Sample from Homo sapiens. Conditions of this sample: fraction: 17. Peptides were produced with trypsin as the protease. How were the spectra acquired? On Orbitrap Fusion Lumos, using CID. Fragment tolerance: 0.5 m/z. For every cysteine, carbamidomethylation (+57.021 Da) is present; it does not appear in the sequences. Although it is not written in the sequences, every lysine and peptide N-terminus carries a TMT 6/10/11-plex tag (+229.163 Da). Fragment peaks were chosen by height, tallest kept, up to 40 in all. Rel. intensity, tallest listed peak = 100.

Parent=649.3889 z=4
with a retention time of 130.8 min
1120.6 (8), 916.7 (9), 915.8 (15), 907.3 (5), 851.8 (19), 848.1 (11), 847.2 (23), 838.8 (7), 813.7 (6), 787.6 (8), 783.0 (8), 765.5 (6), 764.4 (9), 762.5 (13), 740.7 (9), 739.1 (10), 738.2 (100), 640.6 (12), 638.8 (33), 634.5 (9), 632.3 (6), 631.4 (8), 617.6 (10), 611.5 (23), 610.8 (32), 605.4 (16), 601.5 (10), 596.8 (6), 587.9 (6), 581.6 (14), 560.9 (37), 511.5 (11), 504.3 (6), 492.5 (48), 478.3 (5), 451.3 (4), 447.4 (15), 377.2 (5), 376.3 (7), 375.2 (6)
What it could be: {"FTGNIMQVPPLYSALKK": "99%"}
PTMs: only the fixed ones; Calculated mass: 2593.5274 Da; Explained intensity: 47%; Bonds covered: 6 of 16; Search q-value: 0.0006; From protein: Pseudouridylate synthase TRUB1 (TRUB1, Q8WWH5); Neutral mass: 2593.526 Da
Annotated peaks: 376.3 [y1], 447.4 [b6^2], 478.3 [b2], 492.5 [y9^3], 511.5 [b7^2], 560.9 [b8^2], 631.4 [b4-18], 738.2 [y9^2], 762.5 [b5], 787.6 [y10^2], 851.8 [y11^2], 1120.6 [b8]